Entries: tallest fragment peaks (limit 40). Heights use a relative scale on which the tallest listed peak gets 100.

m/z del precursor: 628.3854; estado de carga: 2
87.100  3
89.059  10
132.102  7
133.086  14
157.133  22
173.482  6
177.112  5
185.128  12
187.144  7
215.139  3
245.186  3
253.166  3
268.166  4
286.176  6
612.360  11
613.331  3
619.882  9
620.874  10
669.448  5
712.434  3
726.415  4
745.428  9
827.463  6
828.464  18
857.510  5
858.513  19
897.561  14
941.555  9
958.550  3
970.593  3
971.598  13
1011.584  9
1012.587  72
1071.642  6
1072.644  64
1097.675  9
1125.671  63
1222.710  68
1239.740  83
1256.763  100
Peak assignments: [(132.10, "y1"), (157.13, "a2"), (185.13, "b2"), (245.19, "y2"), (268.17, "b3-H2O"), (286.18, "b3"), (726.42, "y6-H2O"), (857.51, "y7"), (970.59, "y8"), (1011.58, "b9"), (1071.64, "y9")]
ID: AITILRIDDLI [probable]
Modifications: none; Formula: C57H102N14O17; Theoretical neutral mass: 1254.7547 Da; Mass error: +1.2 ppm; Explained intensity: 11%; Backbone bonds with an ion: 5 of 10; Species: Homo sapiens

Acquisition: Derived from Homo sapiens. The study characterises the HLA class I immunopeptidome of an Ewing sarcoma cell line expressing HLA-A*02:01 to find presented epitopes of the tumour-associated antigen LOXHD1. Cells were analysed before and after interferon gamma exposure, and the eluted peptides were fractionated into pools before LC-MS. The samples were not digested with a protease. Acquired on Orbitrap Fusion.